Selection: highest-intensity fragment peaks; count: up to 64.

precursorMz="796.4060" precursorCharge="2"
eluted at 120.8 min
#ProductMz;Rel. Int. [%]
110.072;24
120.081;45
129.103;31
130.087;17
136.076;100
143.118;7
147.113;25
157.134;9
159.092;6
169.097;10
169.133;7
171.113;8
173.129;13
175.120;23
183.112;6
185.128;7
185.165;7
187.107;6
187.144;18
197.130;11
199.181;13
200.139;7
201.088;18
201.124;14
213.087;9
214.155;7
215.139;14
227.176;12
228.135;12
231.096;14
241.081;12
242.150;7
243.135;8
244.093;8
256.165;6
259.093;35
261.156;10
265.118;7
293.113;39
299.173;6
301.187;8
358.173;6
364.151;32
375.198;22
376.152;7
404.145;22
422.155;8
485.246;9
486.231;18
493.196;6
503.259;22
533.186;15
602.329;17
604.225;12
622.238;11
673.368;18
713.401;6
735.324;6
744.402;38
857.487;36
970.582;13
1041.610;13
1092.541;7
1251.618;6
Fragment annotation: 147.113 y1 +K, 261.156 y2 +N, 375.198 y3 +N, 503.259 y4 +Q, 602.329 y5 +V, 673.368 y6 +A, 744.402 y7 +A, 857.487 y8 +I, 970.582 y9 +I, 1041.610 y10 +A, 259.093 b2 +EE, 422.155 b3 +Y, 622.238 b5 +EA, 735.324 b6 +I, 129.103 y1-H2O, 130.087 y1-NH3, 358.173 y3-NH3, 485.246 y4-H2O, 486.231 y4-NH3, 241.081 b2-H2O, 404.145 b3-H2O, 533.186 b4-H2O, 604.225 b5-H2O, 231.096 a2, 143.118 int. AV-CO, 157.134 int. AI-CO, 171.113 int. AV, 185.128 int. AI, 199.181 int. II-CO, 200.139 int. VQ-CO, 201.088 int. EA, 227.176 int. II, 228.135 int. VQ, 242.150 int. AAV, 256.165 int. IAA, 265.118 int. EY-CO, 293.113 int. EY, 299.173 int. AVQ, 364.151 int. YEA, 493.196 int. EYEA, 136.076 Y immonium
Suggested sequence: EEYEAIIAAVQNNK
Est. probability: 99%
Other contenders: nothing close
Modified residues: none
Monoisotopic mass: 1590.7890 Da
Error: +5.3 ppm
Backbone bonds with an ion: 12 of 13
Observed mass: 1590.797 Da
Order not fixed by the main ion series: none

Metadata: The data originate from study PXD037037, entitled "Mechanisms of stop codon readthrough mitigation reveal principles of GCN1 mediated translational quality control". Species in the dataset: Caenorhabditis elegans and Homo sapiens. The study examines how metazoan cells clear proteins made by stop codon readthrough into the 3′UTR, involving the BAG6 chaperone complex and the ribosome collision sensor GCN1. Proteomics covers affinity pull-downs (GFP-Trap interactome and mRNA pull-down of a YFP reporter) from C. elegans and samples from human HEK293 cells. Digestion of the proteins employed trypsin. Fragmentation by HCD; spectra measured on Q Exactive HF.